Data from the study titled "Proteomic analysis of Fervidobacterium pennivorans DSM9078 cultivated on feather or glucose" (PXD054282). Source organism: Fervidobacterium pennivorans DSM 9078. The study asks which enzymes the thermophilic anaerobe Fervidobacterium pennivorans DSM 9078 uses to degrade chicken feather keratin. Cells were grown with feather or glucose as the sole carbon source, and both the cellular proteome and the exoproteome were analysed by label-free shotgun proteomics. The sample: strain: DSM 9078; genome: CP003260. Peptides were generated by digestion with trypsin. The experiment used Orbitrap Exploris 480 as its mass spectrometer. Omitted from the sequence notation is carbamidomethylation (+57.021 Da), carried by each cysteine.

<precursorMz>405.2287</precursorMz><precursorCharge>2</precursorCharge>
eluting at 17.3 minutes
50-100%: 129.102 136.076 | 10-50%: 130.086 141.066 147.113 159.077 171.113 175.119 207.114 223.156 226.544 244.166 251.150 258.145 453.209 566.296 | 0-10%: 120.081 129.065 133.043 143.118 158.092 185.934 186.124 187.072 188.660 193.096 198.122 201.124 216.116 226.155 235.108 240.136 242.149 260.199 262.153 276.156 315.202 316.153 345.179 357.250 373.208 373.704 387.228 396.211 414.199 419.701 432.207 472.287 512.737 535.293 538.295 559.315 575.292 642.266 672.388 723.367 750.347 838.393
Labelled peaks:
* 147.113 = y1
* 244.166 = y2
* 357.250 = y3
* 672.388 = y6
* 251.150 = b2
* 453.209 = b4
* 566.296 = b5
* 129.102 = y1-H2O
* 130.086 = y1-NH3
* 226.155 = y2-H2O
* 223.156 = a2
* 538.295 = a5
* 316.153 = ISD internal
Proposed peptide: HISDIPK - 0.99
Calculated mass: 808.4443 Da | Cleavages seen: 5 of 6 | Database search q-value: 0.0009 | Protein: Probable septum site-determining protein MinC (minC, H9UD30) | Organism: Fervidobacterium pennivorans | Measured neutral mass: 808.443 Da